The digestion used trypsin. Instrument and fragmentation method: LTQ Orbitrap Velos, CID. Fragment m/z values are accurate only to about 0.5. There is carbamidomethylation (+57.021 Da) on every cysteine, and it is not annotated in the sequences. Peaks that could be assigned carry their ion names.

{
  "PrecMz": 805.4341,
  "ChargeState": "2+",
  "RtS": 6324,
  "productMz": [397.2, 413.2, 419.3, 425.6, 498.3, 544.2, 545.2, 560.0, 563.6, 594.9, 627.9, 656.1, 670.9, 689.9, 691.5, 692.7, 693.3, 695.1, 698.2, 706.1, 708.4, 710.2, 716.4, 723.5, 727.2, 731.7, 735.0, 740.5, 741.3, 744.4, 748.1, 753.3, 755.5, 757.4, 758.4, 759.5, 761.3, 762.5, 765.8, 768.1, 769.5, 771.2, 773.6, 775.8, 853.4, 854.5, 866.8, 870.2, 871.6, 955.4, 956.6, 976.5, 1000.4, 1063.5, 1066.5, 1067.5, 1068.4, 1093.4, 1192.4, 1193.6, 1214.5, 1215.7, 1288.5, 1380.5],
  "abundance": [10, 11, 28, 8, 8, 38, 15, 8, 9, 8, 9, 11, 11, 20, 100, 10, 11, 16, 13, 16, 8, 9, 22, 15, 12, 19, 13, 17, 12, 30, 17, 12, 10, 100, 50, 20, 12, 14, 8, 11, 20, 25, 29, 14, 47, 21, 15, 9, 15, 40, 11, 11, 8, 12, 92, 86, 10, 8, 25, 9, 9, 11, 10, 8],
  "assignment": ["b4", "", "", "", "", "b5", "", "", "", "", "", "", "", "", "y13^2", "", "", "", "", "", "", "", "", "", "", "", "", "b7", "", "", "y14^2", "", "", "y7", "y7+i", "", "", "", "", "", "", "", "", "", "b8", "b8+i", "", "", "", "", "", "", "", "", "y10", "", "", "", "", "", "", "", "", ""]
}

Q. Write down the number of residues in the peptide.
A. It contains 15 residues.

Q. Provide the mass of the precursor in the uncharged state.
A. Result 1608.854 Da; calc: (m/z − 1.00728) × 2.

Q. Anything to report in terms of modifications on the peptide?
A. Nope.

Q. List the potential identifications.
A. DLPAFPVIPPDSSVR
Estimated confidence: high

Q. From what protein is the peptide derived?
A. CG11427 (CG11427, A9YIA0), residues 58 to 72.

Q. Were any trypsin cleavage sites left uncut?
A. No missed cleavages.

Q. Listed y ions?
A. y7, y10, y13 and y14.